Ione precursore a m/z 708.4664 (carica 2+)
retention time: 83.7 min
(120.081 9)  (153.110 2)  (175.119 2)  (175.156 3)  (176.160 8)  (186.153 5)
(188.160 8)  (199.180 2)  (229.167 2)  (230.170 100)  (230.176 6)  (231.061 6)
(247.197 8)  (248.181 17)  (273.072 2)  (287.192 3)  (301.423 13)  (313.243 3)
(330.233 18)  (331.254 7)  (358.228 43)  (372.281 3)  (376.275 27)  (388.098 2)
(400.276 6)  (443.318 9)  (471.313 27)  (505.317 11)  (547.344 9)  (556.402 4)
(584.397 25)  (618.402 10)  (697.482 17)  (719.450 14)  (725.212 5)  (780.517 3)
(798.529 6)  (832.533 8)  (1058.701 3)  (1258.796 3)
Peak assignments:
376.275,y1
505.317,y2
618.402,y3
719.450,y4
832.533,y5
1058.701,y7
358.228,b1
471.313,b2
584.397,b3
697.482,b4
798.529,b5
780.517,b5-H2O
330.233,a1
443.318,a2
556.402,a3
230.170,whole tag
Candidates:
1. [+229.1629]-QLLLTLEK[+229.1629] [99%]
Molecular formula: C60[13C]8H120N12[15N]2O17
Calculated monoisotopic mass: 1414.9165 Da
Matched intensity: 70%
Bond coverage: 7 of 7
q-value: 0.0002
Source protein: tRNA (carboxymethyluridine(34)-5-O)-methyltransferase ALKBH8 (Alkbh8, Q80Y20)
Protein positions: 60-67
Taxon: Mus musculus
Residues whose order the peaks leave open: none

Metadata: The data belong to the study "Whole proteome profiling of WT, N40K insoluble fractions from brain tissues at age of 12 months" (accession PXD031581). Organism(s): Mus musculus. The sample: run type: fraction series; material: hippocampus; time: 12 months of age; extract: RIPA-insoluble fraction (8 M urea, 2% SDS); tmt mix: wild type and N40K transgenic; fraction: 33. Digestion: trypsin. The mass spectrometer used was Q Exactive HF, with HCD as the fragmentation method.